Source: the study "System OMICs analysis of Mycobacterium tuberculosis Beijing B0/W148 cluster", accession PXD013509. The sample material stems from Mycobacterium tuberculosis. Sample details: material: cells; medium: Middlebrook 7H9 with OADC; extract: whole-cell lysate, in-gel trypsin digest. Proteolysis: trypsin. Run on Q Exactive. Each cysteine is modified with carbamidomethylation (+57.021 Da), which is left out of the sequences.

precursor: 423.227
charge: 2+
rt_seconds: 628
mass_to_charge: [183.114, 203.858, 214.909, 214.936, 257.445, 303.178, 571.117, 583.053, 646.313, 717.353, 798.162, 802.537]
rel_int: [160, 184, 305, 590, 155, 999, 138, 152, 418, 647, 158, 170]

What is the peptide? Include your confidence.
KAVEDQR (99%)

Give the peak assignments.
183.114 b2-NH3, 303.178 y2, 646.313 y5, 717.353 y6

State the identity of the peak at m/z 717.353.
The ion observed at m/z 717.353 is y6. It represents the last 6 residues (AVEDQR), charge 1+.

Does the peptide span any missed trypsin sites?
1: after K1.